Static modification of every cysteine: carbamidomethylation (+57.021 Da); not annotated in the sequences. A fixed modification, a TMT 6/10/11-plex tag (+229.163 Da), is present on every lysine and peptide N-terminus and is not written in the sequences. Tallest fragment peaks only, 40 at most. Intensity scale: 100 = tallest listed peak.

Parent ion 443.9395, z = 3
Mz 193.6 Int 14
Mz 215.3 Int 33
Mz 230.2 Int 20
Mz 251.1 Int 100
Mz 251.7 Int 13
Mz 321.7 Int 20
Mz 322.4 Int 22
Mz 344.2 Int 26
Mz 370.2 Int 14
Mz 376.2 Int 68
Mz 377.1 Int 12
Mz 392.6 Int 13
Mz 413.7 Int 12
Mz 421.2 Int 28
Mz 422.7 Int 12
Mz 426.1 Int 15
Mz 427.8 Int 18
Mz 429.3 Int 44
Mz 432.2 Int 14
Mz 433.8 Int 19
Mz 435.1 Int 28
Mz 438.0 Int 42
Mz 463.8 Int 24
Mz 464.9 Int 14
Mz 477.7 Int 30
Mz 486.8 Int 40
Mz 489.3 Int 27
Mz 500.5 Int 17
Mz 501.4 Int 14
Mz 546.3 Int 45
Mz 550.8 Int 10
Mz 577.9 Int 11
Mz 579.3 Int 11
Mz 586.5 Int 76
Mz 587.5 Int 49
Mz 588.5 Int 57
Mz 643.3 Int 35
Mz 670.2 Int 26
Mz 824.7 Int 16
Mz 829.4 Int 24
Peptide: RDWPGIK
Probability: 0.99
Elemental formula: C56[13C]8H102N14[15N]2O14; Theoretical neutral mass: 1328.7971 Da; Error: -0.3 ppm; Organism: Mus musculus; Order not shown by the fragments: none
What each peak is:
251.1 → b2++
376.2 → y1
546.3 → y3
438.0 → prec-H2O+++
643.3 → y4
477.7 → b6++
421.2 → b5++
489.3 → y2
344.2 → b3++
463.8 → y6-H2O++
829.4 → y5
322.4 → y4++
193.6 → b1++
392.6 → b4++
377.1 → y1 isotope

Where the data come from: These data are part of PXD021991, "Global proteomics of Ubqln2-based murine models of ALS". The study covers Homo sapiens and Mus musculus. Sample details: material: hippocampus; tmt channels: Ubqln2 knockout and wild type littermates mixed; method: TMT10-plex SPS-MS3, Orbitrap Fusion; fraction: 2. Digestion: trypsin. The method of fragmentation was CID. Fragment tolerance: 0.5 m/z.